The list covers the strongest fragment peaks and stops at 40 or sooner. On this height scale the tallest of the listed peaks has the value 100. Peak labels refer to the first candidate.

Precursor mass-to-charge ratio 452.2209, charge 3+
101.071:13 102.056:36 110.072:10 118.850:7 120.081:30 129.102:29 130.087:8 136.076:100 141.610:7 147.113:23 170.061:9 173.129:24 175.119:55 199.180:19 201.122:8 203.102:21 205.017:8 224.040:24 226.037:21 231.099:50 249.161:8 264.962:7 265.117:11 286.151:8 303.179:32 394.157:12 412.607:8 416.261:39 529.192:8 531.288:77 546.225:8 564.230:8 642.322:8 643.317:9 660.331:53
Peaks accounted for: 175.119 y1 | 303.179 y2 | 416.261 y3 | 531.288 y4 | 660.331 y5 | 231.099 b2 | 394.157 b3 | 286.151 y2-NH3 | 642.322 y5-H2O | 564.230 b5-H2O | 203.102 a2 | 173.129 int SI-CO | 201.122 int SI | 265.117 int YT | 101.071 imm Q | 102.056 imm E | 136.076 imm Y
ID: TEYTSIEDLQR
Estimated confidence: confident
Modified residues: none; Molecular formula: C57H91N15O23; Calculated mass: 1353.6412 Da; Mass error: -0.3 ppm; Source protein: Chorismate synthase (aroC, P31104); Location: 174-184; Measured neutral mass: 1353.641 Da; Stretches of unproven order: T1-E2, T4-I6

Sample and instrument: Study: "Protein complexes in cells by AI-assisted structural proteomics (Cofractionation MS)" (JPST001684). The material is from Bacillus subtilis subsp. subtilis str. 168. Sample details: strain: 168. The digesting enzyme was trypsin. Instrument | Q Exactive.